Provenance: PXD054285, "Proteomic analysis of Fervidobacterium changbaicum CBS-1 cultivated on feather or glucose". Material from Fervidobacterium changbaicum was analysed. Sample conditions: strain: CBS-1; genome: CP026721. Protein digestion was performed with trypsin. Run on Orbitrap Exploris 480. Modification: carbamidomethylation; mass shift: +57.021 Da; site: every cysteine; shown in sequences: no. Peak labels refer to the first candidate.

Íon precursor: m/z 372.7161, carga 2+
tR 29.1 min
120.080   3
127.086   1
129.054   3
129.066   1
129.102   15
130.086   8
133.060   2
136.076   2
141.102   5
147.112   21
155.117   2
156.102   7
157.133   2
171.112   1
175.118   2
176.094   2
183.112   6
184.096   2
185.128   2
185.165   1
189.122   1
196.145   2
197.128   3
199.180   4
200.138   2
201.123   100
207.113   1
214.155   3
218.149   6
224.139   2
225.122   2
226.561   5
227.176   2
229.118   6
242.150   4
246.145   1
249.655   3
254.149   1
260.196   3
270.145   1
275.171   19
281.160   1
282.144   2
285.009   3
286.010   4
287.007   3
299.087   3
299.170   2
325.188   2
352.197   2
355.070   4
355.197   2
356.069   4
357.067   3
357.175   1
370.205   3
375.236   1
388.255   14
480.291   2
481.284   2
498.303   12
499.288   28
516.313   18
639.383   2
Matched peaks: 147.112 [y1], 218.149 [y2], 275.171 [y3], 388.255 [y4], 516.313 [y5], 229.118 [b2], 357.175 [b3], 129.102 [y1-H2O], 130.086 [y1-NH3], 200.138 [y2-H2O], 499.288 [y5-NH3], 201.123 [a2], 129.066 [int(GA)], 171.112 [int(LG)], 214.155 [int(IQ-CO)], 242.150 [int(IQ)], 299.170 [int(QLG)], 370.205 [int(QLGA)]
Best match: DIQLGAK, probability 98%
Mods: none
Elemental formula: C32H57N9O11
Calculated monoisotopic mass: 743.4178 Da
Error: -0.1 ppm
Matched intensity: 67%
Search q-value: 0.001
Species: Fervidobacterium changbaicum
Observed mass: 743.418 Da
Order taken from the database: D1-I2